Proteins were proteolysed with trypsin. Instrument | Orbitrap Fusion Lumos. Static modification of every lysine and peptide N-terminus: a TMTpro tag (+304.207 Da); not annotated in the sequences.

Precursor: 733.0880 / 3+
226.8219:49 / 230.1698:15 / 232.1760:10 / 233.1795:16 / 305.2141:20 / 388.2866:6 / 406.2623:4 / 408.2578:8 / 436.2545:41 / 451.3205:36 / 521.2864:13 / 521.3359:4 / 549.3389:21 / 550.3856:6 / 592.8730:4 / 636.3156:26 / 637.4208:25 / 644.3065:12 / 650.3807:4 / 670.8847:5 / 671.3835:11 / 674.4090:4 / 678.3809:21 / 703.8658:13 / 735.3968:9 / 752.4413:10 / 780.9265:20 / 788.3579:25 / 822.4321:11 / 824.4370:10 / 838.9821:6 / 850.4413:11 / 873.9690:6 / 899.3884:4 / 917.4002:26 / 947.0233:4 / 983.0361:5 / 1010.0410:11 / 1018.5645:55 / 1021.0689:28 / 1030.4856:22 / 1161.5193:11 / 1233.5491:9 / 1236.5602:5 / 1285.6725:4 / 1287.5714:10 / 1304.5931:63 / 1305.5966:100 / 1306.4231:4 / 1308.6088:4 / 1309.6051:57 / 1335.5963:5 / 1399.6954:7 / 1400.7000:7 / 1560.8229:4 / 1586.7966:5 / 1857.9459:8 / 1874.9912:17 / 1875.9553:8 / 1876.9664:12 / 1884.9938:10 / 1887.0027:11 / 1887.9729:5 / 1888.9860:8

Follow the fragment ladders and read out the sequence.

The precursor at m/z 733.0880, charge 3+, has a neutral mass of 2196.242 Da.

y fragments, read from the C-terminus, starting with one water and one proton (19.018):
y1 451.3205: +432.3027 = K(+304.21)
y2 550.3856: +99.0651 = V
y3 637.4208: +87.0352 = S
y4 752.4413: +115.0205 = D
The gap from the last y ion to the whole peptide (MH+) is 1444.81, which corresponds to residues left unassigned

The b series is read from the N-terminus and starts from a proton (1.007):
b1 406.2623: +405.2550 = T with the terminal +304.21
b2 521.2864: +115.0241 = D
b3 636.3156: +115.0292 = D
b5 850.4413: +214.1257 = a gap that may be L/I + T (this step gives no order)
b? 1560.8229: +710.3816 = residues left unassigned
Delta (MH+ - H2O - last b): 618.42 = residues left unassigned

b 850.4413 plus y 752.4413 differs from the neutral mass plus two protons by 595.37 = a gap that may be K(+304.21) + Y (this step gives no order)

What the steps support is TDD[214.1257][595.37]DSVK; they leave the rest open.

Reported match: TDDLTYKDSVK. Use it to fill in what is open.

The gap of 214.1257 is LT, calculated 214.132.
The gap of 595.37 is YK[+304.2071], calculated 595.365.
Its calculated mass is 2196.246 Da, and the precursor gives 2196.242.

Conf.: 99%
Peak assignments: 305.2141 intact tag; 406.2623 b1; 451.3205 y1; 521.2864 b2; 550.3856 y2; 592.8730 y5^2; 636.3156 b3; 637.4208 y3; 674.4090 y6^2; 752.4413 y4; 780.9265 b8^2; 824.4370 b9^2; 838.9821 y9^2; 850.4413 b5; 873.9690 b10^2; 1560.8229 b8